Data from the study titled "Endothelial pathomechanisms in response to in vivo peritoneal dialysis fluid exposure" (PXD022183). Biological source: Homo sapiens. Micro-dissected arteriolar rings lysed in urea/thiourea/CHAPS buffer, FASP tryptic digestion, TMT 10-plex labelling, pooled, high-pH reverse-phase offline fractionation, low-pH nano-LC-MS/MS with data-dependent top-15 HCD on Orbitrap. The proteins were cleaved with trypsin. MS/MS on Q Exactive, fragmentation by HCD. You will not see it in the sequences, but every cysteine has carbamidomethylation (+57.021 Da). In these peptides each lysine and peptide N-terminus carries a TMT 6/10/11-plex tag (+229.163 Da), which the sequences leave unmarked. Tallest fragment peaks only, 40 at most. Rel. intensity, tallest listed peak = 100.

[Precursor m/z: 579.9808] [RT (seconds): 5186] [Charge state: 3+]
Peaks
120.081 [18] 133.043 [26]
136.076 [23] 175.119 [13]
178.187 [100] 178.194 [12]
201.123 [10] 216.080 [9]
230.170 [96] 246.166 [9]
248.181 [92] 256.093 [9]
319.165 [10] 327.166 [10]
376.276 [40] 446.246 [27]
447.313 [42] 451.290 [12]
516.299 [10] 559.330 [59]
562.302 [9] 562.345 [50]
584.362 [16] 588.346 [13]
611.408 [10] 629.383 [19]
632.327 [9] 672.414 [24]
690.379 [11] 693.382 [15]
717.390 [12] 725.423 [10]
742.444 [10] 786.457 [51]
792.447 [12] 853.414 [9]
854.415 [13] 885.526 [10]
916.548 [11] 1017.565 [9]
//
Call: TDLLNVCMDAK - 99%
Mods: only the fixed ones
Theoretical neutral mass: 1736.9207 Da
Cleavages seen: 9 of 10
Order taken from the database: T1-D2
Ions assigned:
- y1, 376.28
- y2, 447.31
- y3, 562.35
- y4, 693.38
- y5, 853.41
- b2, 446.25
- b3, 559.33
- b4, 672.41
- b5, 786.46
- b6, 885.53
- C(cam) immonium, 133.04
- whole tag, 230.17